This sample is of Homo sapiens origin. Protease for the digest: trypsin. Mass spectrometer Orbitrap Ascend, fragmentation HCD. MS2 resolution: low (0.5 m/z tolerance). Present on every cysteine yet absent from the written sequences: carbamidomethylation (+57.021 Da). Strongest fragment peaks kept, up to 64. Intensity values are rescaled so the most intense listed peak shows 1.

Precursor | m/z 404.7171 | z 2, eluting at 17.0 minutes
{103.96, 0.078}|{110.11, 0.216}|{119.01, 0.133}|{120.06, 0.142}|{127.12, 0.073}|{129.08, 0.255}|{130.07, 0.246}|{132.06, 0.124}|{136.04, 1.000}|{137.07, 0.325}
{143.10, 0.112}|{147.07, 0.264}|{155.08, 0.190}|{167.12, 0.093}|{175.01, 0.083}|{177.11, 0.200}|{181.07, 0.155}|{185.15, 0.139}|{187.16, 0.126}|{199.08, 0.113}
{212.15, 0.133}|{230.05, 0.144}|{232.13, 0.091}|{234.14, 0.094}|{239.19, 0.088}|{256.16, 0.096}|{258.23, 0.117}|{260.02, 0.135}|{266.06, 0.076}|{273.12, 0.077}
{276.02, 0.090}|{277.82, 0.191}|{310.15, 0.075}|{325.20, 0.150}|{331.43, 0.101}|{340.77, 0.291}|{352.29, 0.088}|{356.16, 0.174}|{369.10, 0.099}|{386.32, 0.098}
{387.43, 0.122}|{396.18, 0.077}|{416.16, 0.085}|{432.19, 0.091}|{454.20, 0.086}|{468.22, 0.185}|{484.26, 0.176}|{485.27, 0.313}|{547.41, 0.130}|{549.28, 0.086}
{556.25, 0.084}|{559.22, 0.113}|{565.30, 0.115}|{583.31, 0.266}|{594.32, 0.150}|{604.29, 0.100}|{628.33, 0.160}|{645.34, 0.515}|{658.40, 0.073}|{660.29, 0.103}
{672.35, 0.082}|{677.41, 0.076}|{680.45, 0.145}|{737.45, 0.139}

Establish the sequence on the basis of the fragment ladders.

Precursor record: m/z 404.7171 | charge 2+ | neutral mass 807.420 Da.

The y ions, taken from the C-terminus, build up from water plus a proton (19.018):
y 155.08: +136.06 = an unassigned stretch
y 212.15: +57.07 = G
y 325.20: +113.05 = L/I
y 454.20: +129.00 = E
y 583.31: +129.11 = E
y 680.45: +97.14 = P
y 737.45: +57.00 = G
From the last y ion to the whole peptide (MH+): 70.98 = A

In the b series, reading runs from the N-terminus and begins at a proton (1.007):
b 129.08: +128.07 = possibly K/Q, or A + G (order not shown)
b 484.26: +355.18 = an unassigned stretch
From the last b ion to the whole peptide (MH+ - H2O): 306.16 = an unassigned stretch

So far the sequence reads AGPEELG[136.06 Da], with masses in place of the unread parts. Read L as L or I.

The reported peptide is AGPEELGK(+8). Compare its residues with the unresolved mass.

K(+8) accounts for the 136.06 gap (calc. 136.109).
Calculated mass 807.422 Da; observed 807.420 Da.

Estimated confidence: very high, 99%
Fragment matches: 155.08 y1 +K(+8) | 212.15 y2 +G | 325.20 y3 +L | 454.20 y4 +E | 583.31 y5 +E | 680.45 y6 +P | 340.77 y6++ | 737.45 y7 +G | 129.08 b2 +AG | 484.26 b5 +PEE | 565.30 y5-H2O